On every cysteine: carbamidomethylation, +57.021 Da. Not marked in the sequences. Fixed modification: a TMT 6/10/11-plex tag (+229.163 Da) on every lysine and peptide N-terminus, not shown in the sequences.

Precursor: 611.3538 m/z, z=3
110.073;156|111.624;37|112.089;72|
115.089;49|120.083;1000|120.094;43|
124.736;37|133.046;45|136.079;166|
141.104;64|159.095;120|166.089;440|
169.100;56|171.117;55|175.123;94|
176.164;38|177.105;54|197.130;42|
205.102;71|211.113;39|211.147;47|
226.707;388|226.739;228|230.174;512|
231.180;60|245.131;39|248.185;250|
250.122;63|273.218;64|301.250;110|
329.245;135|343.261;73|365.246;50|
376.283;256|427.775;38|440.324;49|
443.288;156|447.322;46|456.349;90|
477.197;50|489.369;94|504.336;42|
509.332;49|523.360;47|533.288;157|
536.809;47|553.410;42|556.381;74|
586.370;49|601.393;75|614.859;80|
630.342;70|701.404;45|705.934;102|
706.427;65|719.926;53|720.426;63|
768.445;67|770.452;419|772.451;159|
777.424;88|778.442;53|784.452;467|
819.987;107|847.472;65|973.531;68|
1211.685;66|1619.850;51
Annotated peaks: {"166.089": "y1", "329.245": "b1", "443.288": "b2", "556.381": "b3", "772.451": "b5", "973.531": "b7", "614.859": "b9++", "719.926": "b11++", "784.452": "b12++", "1211.685": "b9-NH3", "301.250": "a1", "112.089": "imm. R-NH3", "120.083": "imm. F", "230.174": "intact tag", "231.180": "intact tag isotope", "720.426": "b11++ isotope"}
Matches:
* VNLTDSNVRPLEVF, probability 0.99
Theoretical neutral mass: 1831.0043 Da
Matched intensity: 43%
Bonds covered: 9 of 13
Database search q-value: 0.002
Stretches of unproven order: T4-D5, S6-N7, V8-R9, P10-L11

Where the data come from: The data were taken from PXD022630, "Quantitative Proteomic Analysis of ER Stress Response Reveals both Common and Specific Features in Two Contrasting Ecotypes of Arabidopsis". The sample was sourced from Arabidopsis thaliana. The sample: material: whole seedlings. Digested with trypsin. The spectra come from Q Exactive, and fragmentation was by HCD.